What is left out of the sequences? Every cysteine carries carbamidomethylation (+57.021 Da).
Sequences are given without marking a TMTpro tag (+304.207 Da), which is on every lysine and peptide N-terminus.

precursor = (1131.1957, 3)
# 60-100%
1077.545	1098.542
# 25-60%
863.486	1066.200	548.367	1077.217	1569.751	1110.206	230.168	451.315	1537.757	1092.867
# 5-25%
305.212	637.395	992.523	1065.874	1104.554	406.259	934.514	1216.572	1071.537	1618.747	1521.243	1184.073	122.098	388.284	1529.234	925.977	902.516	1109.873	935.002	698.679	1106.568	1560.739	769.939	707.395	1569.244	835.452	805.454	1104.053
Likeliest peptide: TM[Oxidation]FAQVES[Phospho]DDEEAKNEPEWK [85%]; other [15%]
Formula: C126[13C]21H227N28[15N]6O52PS
Precursor mass error: -14.6 ppm
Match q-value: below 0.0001
Organism: Homo sapiens
Neutral mass: 3390.565 Da
Matched peaks: 451.315 is y1, 637.395 is y2, 863.486 is y4, 992.523 is y5, 1106.568 is y6, 769.939 is y7 2+, 805.454 is y8 2+, 406.259 is b1, 925.977 is y10-NH3 2+, 707.395 is b4-CH4SO, 835.452 is b5-CH4SO, 1098.542 is prec-H3PO4 3+, 1109.873 is prec-CH4SO 3+, 305.212 is intact tag

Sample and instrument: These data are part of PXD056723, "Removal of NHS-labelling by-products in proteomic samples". Species listed for the study: Homo sapiens and Bos taurus. Sample details: strain: Expi293; material: cell line tryptic peptides; treatment: pooled quench conditions; extract: phosphopeptide enriched (Zr IMAC); pooled channels: Tris, hydroxylamine, methylamine quench. Digested with trypsin. Spectra were recorded on Orbitrap Ascend using HCD fragmentation.